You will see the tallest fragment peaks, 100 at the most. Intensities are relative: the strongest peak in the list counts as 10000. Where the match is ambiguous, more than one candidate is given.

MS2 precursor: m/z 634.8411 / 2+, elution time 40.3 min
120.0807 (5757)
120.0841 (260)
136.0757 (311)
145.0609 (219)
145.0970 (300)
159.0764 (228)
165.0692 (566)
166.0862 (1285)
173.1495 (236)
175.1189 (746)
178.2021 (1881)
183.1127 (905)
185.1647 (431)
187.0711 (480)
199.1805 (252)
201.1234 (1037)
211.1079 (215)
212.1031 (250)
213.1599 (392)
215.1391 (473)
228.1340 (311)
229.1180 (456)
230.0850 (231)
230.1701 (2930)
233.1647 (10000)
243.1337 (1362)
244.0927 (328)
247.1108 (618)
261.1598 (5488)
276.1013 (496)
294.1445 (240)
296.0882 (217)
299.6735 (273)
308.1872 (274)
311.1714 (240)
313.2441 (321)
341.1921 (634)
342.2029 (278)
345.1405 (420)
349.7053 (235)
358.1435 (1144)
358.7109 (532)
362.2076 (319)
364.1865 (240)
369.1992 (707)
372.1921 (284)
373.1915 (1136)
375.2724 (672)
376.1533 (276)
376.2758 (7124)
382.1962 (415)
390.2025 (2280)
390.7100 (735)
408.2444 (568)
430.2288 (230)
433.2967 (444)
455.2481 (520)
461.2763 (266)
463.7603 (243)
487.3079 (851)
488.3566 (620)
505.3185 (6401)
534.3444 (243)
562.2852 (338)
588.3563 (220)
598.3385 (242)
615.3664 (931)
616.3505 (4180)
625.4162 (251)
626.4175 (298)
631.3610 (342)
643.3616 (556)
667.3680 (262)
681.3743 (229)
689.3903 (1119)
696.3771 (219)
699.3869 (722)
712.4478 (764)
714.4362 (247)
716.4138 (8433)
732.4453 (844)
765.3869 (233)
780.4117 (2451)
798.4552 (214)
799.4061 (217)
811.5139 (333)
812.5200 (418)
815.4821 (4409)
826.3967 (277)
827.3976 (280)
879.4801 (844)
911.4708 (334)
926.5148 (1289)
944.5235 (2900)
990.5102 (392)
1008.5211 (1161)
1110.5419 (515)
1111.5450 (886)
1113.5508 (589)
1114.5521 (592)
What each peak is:
- a2, 233.16
- y4-CH4SO, 716.41
- y1, 376.28
- y2, 505.32
- Imm-F, 120.08
- b2, 261.16
- y5-CH4SO, 815.48
- y3-NH3, 616.35
- whole tag, 230.17
- y6-CH4SO, 944.52
- y4, 780.41
- b3, 390.20
- internal LE, 243.13
- y6, 1008.52
- internal EVM[Oxidation]-H2O, 358.14
- internal EV-CO, 201.12
- y3-H2O, 615.37
- y2-H2O, 487.31
- y5, 879.48
- y4 2+, 390.71
- internal VM[Oxidation], 247.11
- y4-CH4SO 2+, 358.71
- internal M[Oxidation]Q, 276.10
- internal LE-CO, 215.14
- internal EV, 229.12
- y4-NH3 2+, 382.20
- y6-H2O, 990.51
- a3, 362.21
- b3-H2O, 372.19
- internal LEV, 342.20
- internal EVM[Oxidation], 376.15
- internal EV-H2O, 211.11
ID: FLEVM[Oxidation]QEK[TMT6plex], 0.99
Elemental formula: C54[13C]4H94N11[15N]O17S; Theoretical neutral mass: 1267.6685 Da; Explained intensity: 71%; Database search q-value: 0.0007; Protein: Golgin subfamily A member 2 (Golga2, Q921M4); Residues: 809-816; Protein's organism: Mus musculus; Precursor neutral mass: 1267.668 Da

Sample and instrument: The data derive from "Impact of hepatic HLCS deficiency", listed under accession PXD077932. The biological source of the sample is Mus musculus. Experimental condition: run type: fraction series; material: liver; genotype: Hlcs floxed; time: 24 h fasted; tmt mix: eGFP-injected control and iCre-injected Hlcs liver knockout; fraction: 17. The digest was prepared with trypsin. Fragmentation: HCD; instrument: Orbitrap Fusion Lumos.